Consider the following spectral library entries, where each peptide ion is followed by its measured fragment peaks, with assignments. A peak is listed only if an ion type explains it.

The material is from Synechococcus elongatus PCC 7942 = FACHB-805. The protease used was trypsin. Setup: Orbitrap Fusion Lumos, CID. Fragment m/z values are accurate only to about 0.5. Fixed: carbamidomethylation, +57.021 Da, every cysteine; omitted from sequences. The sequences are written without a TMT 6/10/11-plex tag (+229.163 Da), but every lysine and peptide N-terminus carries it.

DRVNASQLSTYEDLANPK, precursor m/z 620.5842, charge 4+
237.18 : 153 (y2^2)
294.21 : 96 (y3^2)
376.31 : 103 (y1)
473.35 : 1000 (y2)
474.34 : 218 (y2 isotope)
500.86 : 48 (b7^2)
557.23 : 219 (b8^2)
570.46 : 141 (y3-17)
587.42 : 384 (y3)
601.02 : 158 (b9^2)
651.61 : 166 (b10^2)
658.47 : 90 (y4)
659.55 : 44 (y4 isotope)
733.09 : 239 (b11^2)
797.61 : 156 (b12^2)
855.14 : 743 (b13^2)
911.58 : 207 (b14^2)
947.20 : 281 (b15^2)
1004.32 : 132 (b16^2)
Assignment confidence: 0.99

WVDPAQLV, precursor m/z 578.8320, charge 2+
231.17 : 184 (y2)
359.25 : 32 (y3)
515.37 : 85 (b2)
527.32 : 108 (y5)
569.78 : 470 (precursor-18^2)
630.45 : 166 (b3)
642.40 : 85 (y6)
798.49 : 138 (b5)
926.57 : 1000 (b6)
927.63 : 222 (b6 isotope)
Assignment confidence: 0.98

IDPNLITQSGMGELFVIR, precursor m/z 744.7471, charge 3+
288.17 : 250 (y2)
387.29 : 477 (y3)
388.34 : 88 (y3 isotope)
448.46 : 178 (b6^2)
534.38 : 634 (y4)
535.35 : 204 (y4 isotope)
606.49 : 714 (b9^2)
635.09 : 225 (b10^2)
647.42 : 311 (y5)
648.50 : 76 (y5 isotope)
660.47 : 73 (y12-18^2)
669.56 : 280 (y12^2)
691.37 : 165 (b11-18^2)
700.53 : 396 (b11^2)
726.27 : 172 (y13^2)
728.87 : 172 (b12^2)
776.56 : 153 (y6)
782.46 : 268 (b5 or y14^2)
793.63 : 317 (b13^2)
833.53 : 682 (y7)
834.54 : 267 (y7 isotope)
850.16 : 1000 (b14^2)
895.53 : 866 (b6)
896.62 : 297 (b6 isotope)
923.77 : 952 (b15^2)
964.54 : 243 (y8)
965.63 : 96 (y8 isotope)
973.24 : 914 (b16^2)
996.61 : 138 (b7)
1021.49 : 405 (y9)
1022.54 : 166 (y9 isotope)
1029.82 : 869 (b17^2)
1108.67 : 190 (y10)
1124.57 : 105 (b8)
1337.67 : 76 (y12)
Assignment confidence: 0.99